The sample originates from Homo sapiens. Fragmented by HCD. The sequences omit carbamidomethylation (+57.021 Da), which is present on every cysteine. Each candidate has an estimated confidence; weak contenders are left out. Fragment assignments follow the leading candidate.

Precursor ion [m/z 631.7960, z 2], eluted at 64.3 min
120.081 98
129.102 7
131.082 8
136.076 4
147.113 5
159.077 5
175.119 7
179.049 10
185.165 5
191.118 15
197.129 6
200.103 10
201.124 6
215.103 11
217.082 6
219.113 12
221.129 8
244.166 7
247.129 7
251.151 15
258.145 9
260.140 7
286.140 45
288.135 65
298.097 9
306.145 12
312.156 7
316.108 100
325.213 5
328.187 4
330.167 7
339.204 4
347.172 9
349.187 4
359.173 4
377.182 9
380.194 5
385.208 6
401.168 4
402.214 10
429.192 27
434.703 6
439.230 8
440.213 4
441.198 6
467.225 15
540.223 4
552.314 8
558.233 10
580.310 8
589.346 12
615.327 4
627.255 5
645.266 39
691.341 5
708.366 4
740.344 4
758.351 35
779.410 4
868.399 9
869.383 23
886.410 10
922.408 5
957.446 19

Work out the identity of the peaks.
y1 +C 179.05; y2 +H 316.11; y3 +L 429.19; y4 +E 558.23; y5 +S 645.27; y6 +L 758.35; y7 +Q 886.41; y8 +A 957.45; b2 +GT 159.08; b3 +F 306.15; b4 +A 377.18; y2-18 298.10; y4-18 540.22; y5-18 627.26; y6-18 740.34; y7-18 868.40; y7-17 869.38; y7-18(2+) 434.70; b3-18 288.14; b4-18 359.17; a2 131.08; a4 349.19; internal FA-28 191.12; internal AQ 200.10; internal LS 201.12; internal SE 217.08; internal FA 219.11; internal LH 251.15; internal LSE-18 312.16; internal LSE 330.17; internal FAQ 347.17; internal ELH 380.19; internal SELH 467.23; imm(F) 120.08

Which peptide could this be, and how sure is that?
GTFAQLSELHC
Confidence in the match: 99%